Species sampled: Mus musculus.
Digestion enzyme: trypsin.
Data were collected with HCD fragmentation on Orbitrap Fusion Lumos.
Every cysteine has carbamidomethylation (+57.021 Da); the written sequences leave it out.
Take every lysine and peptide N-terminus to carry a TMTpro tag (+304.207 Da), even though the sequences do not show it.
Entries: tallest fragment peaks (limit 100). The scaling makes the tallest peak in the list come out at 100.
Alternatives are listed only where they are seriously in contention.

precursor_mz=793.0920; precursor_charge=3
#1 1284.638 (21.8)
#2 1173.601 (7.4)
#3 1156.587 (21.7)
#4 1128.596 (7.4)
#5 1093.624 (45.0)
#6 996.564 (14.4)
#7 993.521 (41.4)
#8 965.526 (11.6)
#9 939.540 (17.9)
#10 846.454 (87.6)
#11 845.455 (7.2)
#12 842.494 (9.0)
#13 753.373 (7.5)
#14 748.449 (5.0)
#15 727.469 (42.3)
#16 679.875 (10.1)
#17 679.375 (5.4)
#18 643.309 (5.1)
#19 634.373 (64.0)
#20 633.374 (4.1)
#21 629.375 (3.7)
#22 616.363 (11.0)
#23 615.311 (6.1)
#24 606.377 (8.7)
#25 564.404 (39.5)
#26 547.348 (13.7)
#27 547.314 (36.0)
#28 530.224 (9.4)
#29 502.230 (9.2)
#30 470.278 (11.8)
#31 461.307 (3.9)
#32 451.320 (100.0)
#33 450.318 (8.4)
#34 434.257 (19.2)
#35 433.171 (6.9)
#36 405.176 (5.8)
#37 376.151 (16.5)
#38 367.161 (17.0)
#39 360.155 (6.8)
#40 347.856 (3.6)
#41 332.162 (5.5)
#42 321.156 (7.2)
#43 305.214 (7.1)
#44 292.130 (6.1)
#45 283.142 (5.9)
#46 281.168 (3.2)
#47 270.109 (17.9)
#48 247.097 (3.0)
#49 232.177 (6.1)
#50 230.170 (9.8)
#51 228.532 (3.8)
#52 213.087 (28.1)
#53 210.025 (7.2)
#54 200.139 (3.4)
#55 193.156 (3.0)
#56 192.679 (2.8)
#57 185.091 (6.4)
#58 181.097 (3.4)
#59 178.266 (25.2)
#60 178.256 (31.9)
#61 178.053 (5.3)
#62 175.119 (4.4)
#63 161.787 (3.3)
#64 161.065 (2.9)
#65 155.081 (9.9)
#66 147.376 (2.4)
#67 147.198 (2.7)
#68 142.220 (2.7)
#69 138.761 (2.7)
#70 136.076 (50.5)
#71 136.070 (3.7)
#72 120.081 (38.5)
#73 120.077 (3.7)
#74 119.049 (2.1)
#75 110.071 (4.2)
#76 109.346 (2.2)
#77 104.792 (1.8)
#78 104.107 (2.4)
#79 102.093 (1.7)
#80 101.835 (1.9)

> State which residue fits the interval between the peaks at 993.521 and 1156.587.
Here the gap is 163.066, a match for tyrosine (Y) with its residue mass of 163.063.

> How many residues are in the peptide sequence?
Residue count: 15.

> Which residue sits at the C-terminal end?
Lysine, symbol K.

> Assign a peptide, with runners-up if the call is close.
ELSPDFYQPGPDYIK
Match probability: 99%

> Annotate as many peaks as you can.
m/z 451.32: y1
m/z 846.45: b5
m/z 634.37: b3
m/z 136.08: Y immonium
m/z 1093.62: y7
m/z 727.47: y3
m/z 993.52: b6
m/z 564.40: y2
m/z 120.08: F immonium
m/z 547.31: y7^2
m/z 213.09: internal-PD
m/z 1284.64: b8
m/z 1156.59: b7
m/z 434.26: b1
m/z 939.54: y5
m/z 270.11: internal-GPD
m/z 367.16: internal-PGPD
m/z 376.15: internal-PDY
m/z 996.56: y6
m/z 470.28: y5^2
m/z 965.53: a6
m/z 616.36: b3-H2O
m/z 155.08: internal-PG
m/z 530.22: internal-PGPDY
m/z 842.49: y4
m/z 606.38: a3
m/z 1128.60: a7
m/z 305.21: whole tag
m/z 433.17: internal-GPDY
m/z 360.16: internal-PDF
m/z 185.09: internal-SP
m/z 292.13: internal-YQ
m/z 283.14: internal-QPG
m/z 643.31: internal-PGPDYI